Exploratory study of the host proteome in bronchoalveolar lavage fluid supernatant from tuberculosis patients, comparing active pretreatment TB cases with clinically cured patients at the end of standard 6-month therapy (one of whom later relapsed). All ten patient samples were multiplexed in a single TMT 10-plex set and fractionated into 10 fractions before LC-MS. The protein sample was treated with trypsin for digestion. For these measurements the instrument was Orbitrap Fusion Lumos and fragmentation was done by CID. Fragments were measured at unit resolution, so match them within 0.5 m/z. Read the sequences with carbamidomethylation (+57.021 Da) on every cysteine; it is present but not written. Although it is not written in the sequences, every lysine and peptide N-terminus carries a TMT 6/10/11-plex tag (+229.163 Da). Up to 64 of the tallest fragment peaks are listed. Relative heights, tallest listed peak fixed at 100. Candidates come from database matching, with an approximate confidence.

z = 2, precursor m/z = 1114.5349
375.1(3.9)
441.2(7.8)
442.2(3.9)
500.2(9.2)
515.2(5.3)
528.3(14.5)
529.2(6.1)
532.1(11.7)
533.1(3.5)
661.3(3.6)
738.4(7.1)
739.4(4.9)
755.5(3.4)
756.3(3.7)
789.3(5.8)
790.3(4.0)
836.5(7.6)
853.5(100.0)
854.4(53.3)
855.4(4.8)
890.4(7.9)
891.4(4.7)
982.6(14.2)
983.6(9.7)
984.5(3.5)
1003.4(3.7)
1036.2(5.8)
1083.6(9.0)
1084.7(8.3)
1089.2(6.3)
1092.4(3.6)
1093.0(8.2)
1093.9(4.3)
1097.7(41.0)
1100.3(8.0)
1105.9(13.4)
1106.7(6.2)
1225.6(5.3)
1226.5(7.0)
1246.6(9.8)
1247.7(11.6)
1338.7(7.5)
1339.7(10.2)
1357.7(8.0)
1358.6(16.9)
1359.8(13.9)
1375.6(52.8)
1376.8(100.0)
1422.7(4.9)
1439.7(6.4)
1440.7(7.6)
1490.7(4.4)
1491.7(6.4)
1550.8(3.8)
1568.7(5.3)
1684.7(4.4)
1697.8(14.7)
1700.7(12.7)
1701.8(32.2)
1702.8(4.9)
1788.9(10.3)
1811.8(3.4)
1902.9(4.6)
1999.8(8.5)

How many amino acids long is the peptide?
Its length is 17 residues.

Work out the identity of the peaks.
441.2: b2, 500.2: a3, 515.2: y4-NH3, 528.3: b3, 529.2: b3 M+1, 532.1: y4, 533.1: y4 M+1, 661.3: y5, 738.4: b5, 789.3: y6, 836.5: b6-NH3, 853.5: b6, 854.4: b6 M+1, 890.4: y7, 891.4: y7 M+1, 982.6: b7, 983.6: b7 M+1, 1003.4: y8, 1083.6: a8, 1225.6: b9, 1246.6: y10, 1338.7: b10, 1357.7: y11-H2O, 1358.6: y11-NH3, 1359.8: y11-NH3 M+1, 1375.6: y11, 1422.7: b11-NH3, 1439.7: b11, 1490.7: y12, 1550.8: b12-NH3, 1700.7: y14

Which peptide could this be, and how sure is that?
PNSPLDEENLTQENQDR
Confidence: firm

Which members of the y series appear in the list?
y4, y5, y6, y7, y8, y10, y11, y12 and y14.

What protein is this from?
Alpha-1-antichymotrypsin (SERPINA3, P01011), residues 25 to 41.